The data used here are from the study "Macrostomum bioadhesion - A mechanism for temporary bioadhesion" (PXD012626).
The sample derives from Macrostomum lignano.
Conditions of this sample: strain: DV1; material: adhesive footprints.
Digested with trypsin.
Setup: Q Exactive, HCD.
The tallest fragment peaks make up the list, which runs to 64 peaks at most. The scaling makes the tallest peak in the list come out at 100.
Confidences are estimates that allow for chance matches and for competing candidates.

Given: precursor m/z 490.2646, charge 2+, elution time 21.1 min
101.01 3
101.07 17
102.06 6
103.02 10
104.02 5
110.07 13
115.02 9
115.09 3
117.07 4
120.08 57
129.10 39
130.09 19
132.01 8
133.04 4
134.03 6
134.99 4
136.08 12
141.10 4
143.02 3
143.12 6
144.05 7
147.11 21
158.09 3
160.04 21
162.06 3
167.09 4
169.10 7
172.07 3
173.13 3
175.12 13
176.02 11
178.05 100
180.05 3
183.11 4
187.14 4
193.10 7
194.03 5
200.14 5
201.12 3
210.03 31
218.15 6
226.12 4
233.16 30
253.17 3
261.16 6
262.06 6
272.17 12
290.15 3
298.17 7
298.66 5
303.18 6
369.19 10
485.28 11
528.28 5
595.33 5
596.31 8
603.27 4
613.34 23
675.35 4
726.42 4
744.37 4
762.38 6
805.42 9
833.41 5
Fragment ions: 147.11 -> y1, 218.15 -> y2, 528.28 -> b4, 675.35 -> b5, 762.38 -> b6, 833.41 -> b7, 129.10 -> y1-H2O, 130.09 -> y1-NH3, 200.14 -> y2-H2O, 201.12 -> y2-NH3, 253.17 -> b2-NH3, 744.37 -> b6-H2O, 805.42 -> a7, 102.06 -> imm(E), 120.08 -> imm(F)
Peptide call: LREEFSAK, probability 95%
Calculated mass: 978.5134 Da; Mass error: +1.2 ppm; Matched intensity: 28%; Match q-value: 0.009; Measured neutral mass: 978.515 Da